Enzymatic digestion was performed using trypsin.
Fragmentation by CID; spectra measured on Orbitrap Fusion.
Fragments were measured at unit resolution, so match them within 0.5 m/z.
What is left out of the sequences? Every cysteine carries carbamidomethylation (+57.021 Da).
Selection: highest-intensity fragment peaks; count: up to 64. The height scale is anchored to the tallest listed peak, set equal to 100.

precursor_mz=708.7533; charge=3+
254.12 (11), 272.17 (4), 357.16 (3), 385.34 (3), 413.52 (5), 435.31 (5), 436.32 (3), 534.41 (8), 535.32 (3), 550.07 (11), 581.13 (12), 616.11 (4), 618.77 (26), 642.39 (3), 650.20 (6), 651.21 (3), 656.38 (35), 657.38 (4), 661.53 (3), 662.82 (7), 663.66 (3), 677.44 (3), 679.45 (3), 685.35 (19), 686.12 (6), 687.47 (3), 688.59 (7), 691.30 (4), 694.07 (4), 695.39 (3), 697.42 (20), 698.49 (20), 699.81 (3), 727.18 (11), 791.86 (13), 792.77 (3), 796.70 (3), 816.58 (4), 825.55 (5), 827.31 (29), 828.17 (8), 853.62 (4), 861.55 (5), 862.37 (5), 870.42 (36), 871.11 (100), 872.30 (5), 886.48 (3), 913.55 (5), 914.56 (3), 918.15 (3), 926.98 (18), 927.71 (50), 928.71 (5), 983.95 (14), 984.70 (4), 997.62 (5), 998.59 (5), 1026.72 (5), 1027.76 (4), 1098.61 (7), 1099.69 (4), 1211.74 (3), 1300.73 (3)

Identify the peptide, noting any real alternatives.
{"ASLLSAEKLITGDKYVFIR": 0.99}

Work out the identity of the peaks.
254.12: b3-H2O
272.17: b3
385.34: b4
435.31: y3
534.41: y4
535.32: y4 iso1
550.07: y9²⁺
581.13: y15³⁺
618.77: y16³⁺
656.38: y17³⁺
662.82: y11²⁺
685.35: y18³⁺
697.42: y5
727.18: y12²⁺
791.86: y13²⁺
825.55: y6
827.31: y14²⁺
870.42: y15²⁺
913.55: b9
914.56: b9 iso1
926.98: y16²⁺
983.95: y17²⁺
997.62: y8
1026.72: b10
1027.76: b10 iso1
1098.61: y9
1099.69: y9 iso1
1211.74: y10

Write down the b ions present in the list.
b3, b4, b9 and b10.